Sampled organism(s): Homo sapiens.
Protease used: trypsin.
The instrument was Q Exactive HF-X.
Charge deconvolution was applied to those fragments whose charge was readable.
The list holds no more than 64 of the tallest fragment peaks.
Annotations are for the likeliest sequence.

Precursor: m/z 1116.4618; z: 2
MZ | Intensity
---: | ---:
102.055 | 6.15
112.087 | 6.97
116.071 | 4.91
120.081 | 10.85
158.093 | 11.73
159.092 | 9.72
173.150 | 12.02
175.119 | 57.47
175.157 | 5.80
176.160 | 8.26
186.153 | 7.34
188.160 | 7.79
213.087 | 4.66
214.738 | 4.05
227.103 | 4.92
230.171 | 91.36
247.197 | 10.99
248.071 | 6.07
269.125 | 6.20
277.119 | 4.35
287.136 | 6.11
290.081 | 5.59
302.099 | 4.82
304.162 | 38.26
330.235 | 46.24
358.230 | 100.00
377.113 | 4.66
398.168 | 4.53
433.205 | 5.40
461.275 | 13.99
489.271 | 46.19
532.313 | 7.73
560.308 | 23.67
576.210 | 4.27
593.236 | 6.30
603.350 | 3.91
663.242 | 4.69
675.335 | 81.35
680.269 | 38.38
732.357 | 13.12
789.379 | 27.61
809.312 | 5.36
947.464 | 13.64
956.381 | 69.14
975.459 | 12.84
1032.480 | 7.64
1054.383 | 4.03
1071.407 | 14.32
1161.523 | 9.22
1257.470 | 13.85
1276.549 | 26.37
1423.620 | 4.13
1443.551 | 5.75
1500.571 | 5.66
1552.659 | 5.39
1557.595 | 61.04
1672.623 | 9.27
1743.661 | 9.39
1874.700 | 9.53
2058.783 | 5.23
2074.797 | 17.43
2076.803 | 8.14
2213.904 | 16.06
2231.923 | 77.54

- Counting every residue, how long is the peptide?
  17 amino acid residues.

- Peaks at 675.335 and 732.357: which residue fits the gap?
  Gap: 57.022 | Match: glycine (G) | Residue mass: 57.021

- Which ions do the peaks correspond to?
  102.055 [imm E], 112.087 [imm R-NH3], 120.081 [imm F], 158.093 [y1-NH3], 159.092 [imm W], 175.119 [y1], 230.171 [intact tag], 248.071 [int. SC[Carbamidomethyl]], 277.119 [int. FE], 287.136 [y2-NH3], 290.081 [int. C[Carbamidomethyl]E], 302.099 [int. GED], 304.162 [y2], 330.235 [a1], 358.230 [b1], 377.113 [int. ESC[Carbamidomethyl]], 433.205 [y3], 461.275 [a2], 489.271 [b2], 532.313 [a3], 560.308 [b3], 576.210 [y4-NH3], 593.236 [y4], 663.242 [y5-NH3], 675.335 [b4], 680.269 [y5], 732.357 [b5], 789.379 [b6], 809.312 [y6], 947.464 [a7], 956.381 [y7], 975.459 [b7], 1032.480 [b8], 1054.383 [y8-NH3], 1071.407 [y8], 1161.523 [b9], 1257.470 [y10], 1276.549 [b10], 1423.620 [b11], 1443.551 [y11], 1500.571 [y12], 1552.659 [b12], 1557.595 [y13], 1672.623 [y14], 1743.661 [y15], 1874.700 [y16], 2231.923 [prec]

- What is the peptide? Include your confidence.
  * [TMT6plex]-QMADGGWGEDFESC[Carbamidomethyl]EER | 0.99

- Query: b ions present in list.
  b1, b2, b3, b4, b5, b6, b7, b8, b9, b10, b11 and b12.

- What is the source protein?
  Lanosterol synthase (LSS, P48449), residues 623 to 639.